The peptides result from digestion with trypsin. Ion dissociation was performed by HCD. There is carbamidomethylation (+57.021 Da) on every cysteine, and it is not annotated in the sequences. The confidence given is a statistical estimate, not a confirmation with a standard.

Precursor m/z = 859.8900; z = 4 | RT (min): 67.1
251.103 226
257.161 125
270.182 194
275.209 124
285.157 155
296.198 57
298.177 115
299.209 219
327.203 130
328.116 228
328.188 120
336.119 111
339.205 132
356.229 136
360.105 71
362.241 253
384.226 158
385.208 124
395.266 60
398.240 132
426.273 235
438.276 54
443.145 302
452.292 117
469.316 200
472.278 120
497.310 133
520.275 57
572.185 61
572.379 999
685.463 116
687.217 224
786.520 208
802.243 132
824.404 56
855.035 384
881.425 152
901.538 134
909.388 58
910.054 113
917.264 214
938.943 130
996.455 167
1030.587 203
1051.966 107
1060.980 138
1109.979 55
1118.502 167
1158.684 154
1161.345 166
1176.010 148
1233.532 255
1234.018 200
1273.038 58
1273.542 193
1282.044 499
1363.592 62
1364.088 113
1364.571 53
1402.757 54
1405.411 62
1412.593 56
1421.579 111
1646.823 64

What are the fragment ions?
y2+ at 275.209 | y3+ at 362.241 | y5+ at 572.379 | y6+ at 685.463 | y7+ at 786.520 | y8+ at 901.538 | y9+ at 1030.587 | y10+ at 1158.684 | y12+ at 1402.757 | y14+ at 1646.823 | y15++ at 881.425 | y16++ at 938.943 | y17++ at 996.455 | y18++ at 1060.980 | y19++ at 1118.502 | y20++ at 1176.010 | y21++ at 1233.532 | y22++ at 1282.044 | y22+++ at 855.035 | y23++ at 1363.592 | y23+++ at 909.388 | b4+ at 327.203 | b5+ at 384.226 | b6+ at 497.310 | y18-H2O++ at 1051.966 | y19-NH3++ at 1109.979 | y22-H2O++ at 1273.038 | y22-NH3++ at 1273.542 | y24-NH3++ at 1412.593 | a4+ at 299.209 | a5+ at 356.229 | a6+ at 469.316 | internal-GLV at 270.182 | internal-PLS at 298.177 | internal-PDD at 328.116 | internal-LVD at 328.188 | internal-DDE at 360.105 | internal-GLVD at 385.208 | internal-PLSK at 426.273 | internal-PDDD at 443.145 | internal-PDDDE at 572.185 | internal-PDDDED at 687.217 | y23++ isotope at 1364.088

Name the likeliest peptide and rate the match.
GGLVGLVDYPDDDEDDDEDEDKEDTLPLSKK (prob. 99%)

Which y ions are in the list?
y2, y3, y5, y6, y7, y8, y9, y10, y12, y14, y15, y16, y17, y18, y19, y20, y21, y22 and y23.

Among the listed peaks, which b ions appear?
b4, b5 and b6.

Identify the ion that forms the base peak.
Assignment for m/z 572.379: y5+, i.e. the last 5 residues (PLSKK), charge 1+.